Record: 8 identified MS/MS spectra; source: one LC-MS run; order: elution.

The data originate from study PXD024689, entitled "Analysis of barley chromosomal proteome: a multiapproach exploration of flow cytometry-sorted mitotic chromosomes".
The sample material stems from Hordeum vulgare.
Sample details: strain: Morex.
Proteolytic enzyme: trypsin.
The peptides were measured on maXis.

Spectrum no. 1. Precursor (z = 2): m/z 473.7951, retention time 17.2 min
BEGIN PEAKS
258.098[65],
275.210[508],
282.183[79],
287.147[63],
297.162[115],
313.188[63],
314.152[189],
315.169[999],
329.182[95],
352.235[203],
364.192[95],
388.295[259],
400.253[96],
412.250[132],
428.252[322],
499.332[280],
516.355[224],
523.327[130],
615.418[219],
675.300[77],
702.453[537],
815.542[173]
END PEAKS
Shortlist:
  MLSVQLKK - 0.99
Fragment annotation: 275.210 -> y2 | 314.152 -> b3-H2O | 315.169 -> int SVQ | 388.295 -> y3 | 428.252 -> int LSVQ | 499.332 -> y4-NH3 | 516.355 -> y4 | 615.418 -> y5 | 702.453 -> y6 | 815.542 -> y7

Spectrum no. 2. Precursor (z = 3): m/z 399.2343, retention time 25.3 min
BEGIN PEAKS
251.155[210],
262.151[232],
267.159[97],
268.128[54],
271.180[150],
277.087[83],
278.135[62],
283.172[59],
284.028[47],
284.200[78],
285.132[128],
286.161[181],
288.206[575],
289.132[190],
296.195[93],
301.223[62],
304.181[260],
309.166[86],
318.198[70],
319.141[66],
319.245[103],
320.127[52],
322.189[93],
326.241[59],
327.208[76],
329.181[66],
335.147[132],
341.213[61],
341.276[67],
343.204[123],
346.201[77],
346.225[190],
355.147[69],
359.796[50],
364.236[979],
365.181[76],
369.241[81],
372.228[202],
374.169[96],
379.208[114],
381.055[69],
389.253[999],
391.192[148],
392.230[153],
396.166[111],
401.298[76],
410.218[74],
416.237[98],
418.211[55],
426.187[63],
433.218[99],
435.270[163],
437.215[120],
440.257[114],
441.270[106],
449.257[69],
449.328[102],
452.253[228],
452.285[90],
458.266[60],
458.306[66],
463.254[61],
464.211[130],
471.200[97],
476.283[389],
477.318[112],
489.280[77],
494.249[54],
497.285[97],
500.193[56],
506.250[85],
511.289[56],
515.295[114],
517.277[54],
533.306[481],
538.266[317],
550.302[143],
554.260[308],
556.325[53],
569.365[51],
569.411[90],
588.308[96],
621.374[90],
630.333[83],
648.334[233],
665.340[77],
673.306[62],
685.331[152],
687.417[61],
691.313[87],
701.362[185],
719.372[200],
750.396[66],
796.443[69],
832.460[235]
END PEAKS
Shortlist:
  ILHLADGSTLR - 0.99
Fragment annotation: 267.159 -> y5²⁺ | 271.180 -> y2-NH3 | 288.206 -> y2 | 322.189 -> int HLA | 346.225 -> b3-H2O | 364.236 -> b3 | 372.228 -> y3-NH3 | 389.253 -> y3 | 437.215 -> int HLAD | 449.328 -> a4 | 458.266 -> y4-H2O | 476.283 -> y4 | 477.318 -> b4 | 511.289 -> b10²⁺ | 515.295 -> y5-H2O | 533.306 -> y5 | 630.333 -> y6-H2O | 648.334 -> y6 | 701.362 -> y7-H2O | 719.372 -> y7 | 832.460 -> y8

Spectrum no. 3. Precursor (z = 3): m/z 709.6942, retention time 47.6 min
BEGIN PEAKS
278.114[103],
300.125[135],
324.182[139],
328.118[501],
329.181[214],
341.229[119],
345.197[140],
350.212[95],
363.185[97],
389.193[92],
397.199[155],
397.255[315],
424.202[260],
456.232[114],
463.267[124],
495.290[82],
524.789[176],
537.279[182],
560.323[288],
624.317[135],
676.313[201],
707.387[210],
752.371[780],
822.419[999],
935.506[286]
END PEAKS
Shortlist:
  SQISHAQPDDLIDFYHLK - 0.99
Fragment annotation: 328.118 -> int PDD | 329.181 -> b3 | 397.255 -> y3 | 524.789 -> y8²⁺ | 560.323 -> y4 | 624.317 -> b6 | 707.387 -> y5 | 752.371 -> b7 | 822.419 -> y6 | 935.506 -> y7

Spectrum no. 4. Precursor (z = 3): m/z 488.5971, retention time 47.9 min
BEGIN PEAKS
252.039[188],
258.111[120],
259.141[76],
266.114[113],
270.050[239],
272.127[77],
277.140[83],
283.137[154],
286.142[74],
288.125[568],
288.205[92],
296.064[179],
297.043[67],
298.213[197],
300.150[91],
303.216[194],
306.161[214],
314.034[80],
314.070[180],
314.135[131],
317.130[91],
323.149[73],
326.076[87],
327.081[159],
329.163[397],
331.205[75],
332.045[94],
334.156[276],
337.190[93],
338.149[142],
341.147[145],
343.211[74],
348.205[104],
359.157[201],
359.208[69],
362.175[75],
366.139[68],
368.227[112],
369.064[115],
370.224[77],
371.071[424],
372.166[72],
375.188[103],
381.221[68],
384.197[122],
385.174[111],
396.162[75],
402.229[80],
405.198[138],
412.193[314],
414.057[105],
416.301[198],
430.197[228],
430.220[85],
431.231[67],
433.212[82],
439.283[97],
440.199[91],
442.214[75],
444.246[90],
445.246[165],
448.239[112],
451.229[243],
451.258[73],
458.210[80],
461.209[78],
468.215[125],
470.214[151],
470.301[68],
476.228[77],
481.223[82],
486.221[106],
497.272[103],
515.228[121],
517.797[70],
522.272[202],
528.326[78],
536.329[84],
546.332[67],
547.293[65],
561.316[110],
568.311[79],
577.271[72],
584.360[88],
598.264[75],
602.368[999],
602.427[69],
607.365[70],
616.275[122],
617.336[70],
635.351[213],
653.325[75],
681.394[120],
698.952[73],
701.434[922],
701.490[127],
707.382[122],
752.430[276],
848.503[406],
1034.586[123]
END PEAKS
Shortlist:
  TGEAAWFVDAIKR - 0.99
Fragment annotation: 258.111 -> int GEA | 272.127 -> int EAA | 286.142 -> int VDA | 288.125 -> b3 | 303.216 -> y2 | 329.163 -> int AAW | 341.147 -> b4-H2O | 359.157 -> b4 | 362.175 -> int FVD | 405.198 -> int AWF | 416.301 -> y3 | 430.197 -> b5 | 433.212 -> int FVDA | 458.210 -> int EAAW | 517.797 -> y8²⁺ | 584.360 -> y5-H2O | 598.264 -> b6-H2O | 602.368 -> y5 | 616.275 -> b6 | 701.434 -> y6 | 848.503 -> y7 | 1034.586 -> y8

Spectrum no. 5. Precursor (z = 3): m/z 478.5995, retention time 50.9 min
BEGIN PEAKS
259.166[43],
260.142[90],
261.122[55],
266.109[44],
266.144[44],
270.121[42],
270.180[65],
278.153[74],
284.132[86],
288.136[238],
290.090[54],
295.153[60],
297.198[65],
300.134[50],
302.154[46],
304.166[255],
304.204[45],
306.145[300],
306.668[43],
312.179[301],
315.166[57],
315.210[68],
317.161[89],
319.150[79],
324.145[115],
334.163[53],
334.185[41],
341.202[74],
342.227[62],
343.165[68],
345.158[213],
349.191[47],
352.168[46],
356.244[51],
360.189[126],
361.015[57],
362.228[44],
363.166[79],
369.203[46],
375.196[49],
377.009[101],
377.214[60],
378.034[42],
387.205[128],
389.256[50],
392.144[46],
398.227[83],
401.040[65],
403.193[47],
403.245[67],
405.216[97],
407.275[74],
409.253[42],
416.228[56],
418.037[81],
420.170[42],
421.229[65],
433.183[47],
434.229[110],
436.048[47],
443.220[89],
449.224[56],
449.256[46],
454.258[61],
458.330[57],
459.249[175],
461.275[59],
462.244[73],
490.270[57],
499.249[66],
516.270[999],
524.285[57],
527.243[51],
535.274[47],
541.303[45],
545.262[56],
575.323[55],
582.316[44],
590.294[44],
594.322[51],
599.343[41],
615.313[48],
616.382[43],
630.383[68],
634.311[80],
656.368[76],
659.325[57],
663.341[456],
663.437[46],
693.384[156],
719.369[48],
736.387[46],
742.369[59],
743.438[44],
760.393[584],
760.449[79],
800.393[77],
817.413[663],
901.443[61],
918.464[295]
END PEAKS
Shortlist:
  VLVGFTGPFGFHR - 0.99
Fragment annotation: 288.136 -> int GFT-H2O | 295.153 -> y2-NH3 | 304.166 -> int VGF | 306.145 -> int GFT | 312.179 -> y2 | 352.168 -> int FGF | 363.166 -> int GFTG | 405.216 -> int VGFT | 449.224 -> int PFGF | 459.249 -> y3 | 516.270 -> y4 | 663.341 -> y5 | 760.393 -> y6 | 800.393 -> y7-NH3 | 817.413 -> y7 | 901.443 -> y8-NH3 | 918.464 -> y8

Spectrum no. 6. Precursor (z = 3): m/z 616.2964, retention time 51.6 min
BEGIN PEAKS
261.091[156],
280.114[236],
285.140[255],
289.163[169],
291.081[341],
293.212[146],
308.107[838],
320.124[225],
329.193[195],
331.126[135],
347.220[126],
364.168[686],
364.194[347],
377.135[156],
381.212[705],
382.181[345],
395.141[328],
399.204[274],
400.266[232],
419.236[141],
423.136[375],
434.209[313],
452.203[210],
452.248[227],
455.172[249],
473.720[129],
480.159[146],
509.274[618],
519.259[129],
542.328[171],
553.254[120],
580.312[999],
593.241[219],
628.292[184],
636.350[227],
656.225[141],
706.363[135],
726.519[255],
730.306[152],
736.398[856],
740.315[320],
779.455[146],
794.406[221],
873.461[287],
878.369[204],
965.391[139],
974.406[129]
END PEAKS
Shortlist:
  FSFC[Carbamidomethyl]FDGLHGVAGAYAK - 0.90
Fragment annotation: 320.124 -> int FDG | 364.168 -> b3-H2O | 381.212 -> y3 | 382.181 -> b3 | 395.141 -> int SFC[Carbamidomethyl] | 423.136 -> int C[Carbamidomethyl]FD | 452.248 -> y4 | 509.274 -> y5 | 580.312 -> y6 | 736.398 -> y8 | 873.461 -> y9 | 974.406 -> b8

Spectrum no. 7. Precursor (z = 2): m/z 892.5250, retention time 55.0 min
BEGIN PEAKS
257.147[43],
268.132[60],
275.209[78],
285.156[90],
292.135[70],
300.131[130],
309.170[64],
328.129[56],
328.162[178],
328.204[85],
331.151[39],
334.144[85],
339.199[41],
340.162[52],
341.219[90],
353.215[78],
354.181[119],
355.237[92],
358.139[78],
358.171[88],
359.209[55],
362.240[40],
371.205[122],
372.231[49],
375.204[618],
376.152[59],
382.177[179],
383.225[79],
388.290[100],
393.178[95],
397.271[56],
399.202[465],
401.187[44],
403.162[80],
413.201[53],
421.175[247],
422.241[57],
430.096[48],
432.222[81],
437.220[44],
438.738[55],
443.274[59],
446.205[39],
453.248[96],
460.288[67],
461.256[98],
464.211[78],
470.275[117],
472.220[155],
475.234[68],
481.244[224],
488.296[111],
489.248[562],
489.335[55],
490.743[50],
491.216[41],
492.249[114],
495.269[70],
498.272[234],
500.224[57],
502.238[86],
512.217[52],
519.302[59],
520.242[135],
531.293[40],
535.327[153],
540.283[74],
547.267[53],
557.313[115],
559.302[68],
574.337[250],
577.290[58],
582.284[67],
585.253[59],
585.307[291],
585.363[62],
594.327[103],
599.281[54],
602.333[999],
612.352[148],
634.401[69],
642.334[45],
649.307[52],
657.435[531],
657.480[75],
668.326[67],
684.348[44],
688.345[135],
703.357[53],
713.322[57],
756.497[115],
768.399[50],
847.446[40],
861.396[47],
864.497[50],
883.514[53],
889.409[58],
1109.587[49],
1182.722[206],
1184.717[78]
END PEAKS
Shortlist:
  NFLNLPSEIVPATLKK - 0.99
Fragment annotation: 275.209 -> y2 | 341.219 -> int LNL | 358.171 -> b3-NH3 | 375.204 -> b3 | 388.290 -> y3 | 461.256 -> a4 | 472.220 -> b4-NH3 | 489.248 -> b4 | 489.335 -> y4 | 574.337 -> a5 | 585.307 -> b5-NH3 | 602.333 -> b5 | 657.435 -> y6 | 756.497 -> y7 | 768.399 -> b7-H2O | 883.514 -> prec-H2O²⁺ | 1109.587 -> b10-H2O | 1182.722 -> y11

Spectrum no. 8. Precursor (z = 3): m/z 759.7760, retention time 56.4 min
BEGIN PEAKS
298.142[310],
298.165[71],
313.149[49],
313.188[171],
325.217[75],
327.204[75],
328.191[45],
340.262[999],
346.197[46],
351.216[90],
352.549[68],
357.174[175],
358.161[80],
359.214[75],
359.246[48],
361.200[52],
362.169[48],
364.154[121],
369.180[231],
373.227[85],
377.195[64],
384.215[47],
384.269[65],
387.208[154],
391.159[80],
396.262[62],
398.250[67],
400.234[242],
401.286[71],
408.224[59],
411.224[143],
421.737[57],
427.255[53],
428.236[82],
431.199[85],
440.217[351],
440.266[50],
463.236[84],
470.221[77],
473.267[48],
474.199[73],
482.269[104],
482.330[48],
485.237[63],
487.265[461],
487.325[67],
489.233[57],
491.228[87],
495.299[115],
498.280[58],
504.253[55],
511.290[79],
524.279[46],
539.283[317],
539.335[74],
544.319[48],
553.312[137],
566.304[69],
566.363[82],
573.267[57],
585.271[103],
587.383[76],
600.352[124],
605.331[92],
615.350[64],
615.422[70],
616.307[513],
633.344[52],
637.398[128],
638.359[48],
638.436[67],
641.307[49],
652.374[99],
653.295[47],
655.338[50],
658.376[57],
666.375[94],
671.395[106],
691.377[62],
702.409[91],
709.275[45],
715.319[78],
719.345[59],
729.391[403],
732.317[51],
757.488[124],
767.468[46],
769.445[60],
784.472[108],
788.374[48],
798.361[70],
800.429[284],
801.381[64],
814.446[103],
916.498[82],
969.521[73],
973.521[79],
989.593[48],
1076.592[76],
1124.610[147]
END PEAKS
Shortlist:
  IIIPEAAAVKFPNLALESPAGR - 0.90
Fragment annotation: 298.142 -> int PEA | 313.149 -> int SPAG | 313.188 -> int AAAV | 340.262 -> b3 | 369.180 -> int PEAA | 373.227 -> int KFP | 400.234 -> y4 | 411.224 -> int IPEA | 427.255 -> int LALE | 440.217 -> int PEAAA | 487.265 -> y5 | 495.299 -> b10-NH3²⁺ | 539.283 -> int PEAAAV | 566.363 -> b5 | 616.307 -> y6 | 637.398 -> b6 | 691.377 -> y13-H2O²⁺ | 729.391 -> y7 | 800.429 -> y8 | 969.521 -> y19²⁺ | 989.593 -> b10-NH3 | 1124.610 -> y11